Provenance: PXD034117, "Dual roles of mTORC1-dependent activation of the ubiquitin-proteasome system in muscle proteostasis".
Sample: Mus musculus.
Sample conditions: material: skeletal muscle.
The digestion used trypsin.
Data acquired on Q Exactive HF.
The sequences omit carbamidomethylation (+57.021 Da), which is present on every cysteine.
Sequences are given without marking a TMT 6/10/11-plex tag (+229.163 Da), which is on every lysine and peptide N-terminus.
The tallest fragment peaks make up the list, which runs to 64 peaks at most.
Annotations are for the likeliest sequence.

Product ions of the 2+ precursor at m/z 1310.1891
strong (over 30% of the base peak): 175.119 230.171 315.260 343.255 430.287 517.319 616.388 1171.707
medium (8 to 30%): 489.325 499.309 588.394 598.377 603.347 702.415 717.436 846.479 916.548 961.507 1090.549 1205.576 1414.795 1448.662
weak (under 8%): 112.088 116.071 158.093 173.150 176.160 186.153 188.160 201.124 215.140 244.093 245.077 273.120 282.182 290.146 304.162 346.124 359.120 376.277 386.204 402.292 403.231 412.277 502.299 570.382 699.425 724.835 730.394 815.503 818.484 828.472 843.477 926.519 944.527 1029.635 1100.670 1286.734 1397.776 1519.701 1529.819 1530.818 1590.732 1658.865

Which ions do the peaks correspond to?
{"y1": 175.119, "y2": 290.146, "y3": 403.231, "y4": 502.299, "y5": 603.347, "y6": 702.415, "y7": 815.503, "y8": 916.548, "y9": 1029.635, "y10": 1100.670, "y11": 1171.707, "y12": 1286.734, "y13": 1414.795, "y14": 1529.819, "y15": 1658.865, "b1": 343.255, "b2": 430.287, "b3": 517.319, "b4": 616.388, "b5": 717.436, "b6": 846.479, "b7": 961.507, "b8": 1090.549, "b9": 1205.576, "b11": 1448.662, "b12": 1519.701, "b13": 1590.732, "y1-NH3": 158.093, "y2-NH3": 273.120, "y3-NH3": 386.204, "y13-NH3": 1397.776, "b2-H2O": 412.277, "b3-H2O": 499.309, "b4-H2O": 598.377, "b5-H2O": 699.425, "b6-H2O": 828.472, "a1": 315.260, "a2": 402.292, "a3": 489.325, "a4": 588.394, "a6": 818.484, "internal VT": 201.124, "internal LT": 215.140, "internal DQ": 244.093, "internal ED": 245.077, "internal TED": 346.124, "internal DQD": 359.120, "imm. R-NH3": 112.088, "cleaved tag": 230.171, "y14 13C": 1530.818}

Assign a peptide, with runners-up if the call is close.
#1 LSSVTEDEDQDAALTIVTVLDR, probability 0.99

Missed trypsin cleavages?
There are none.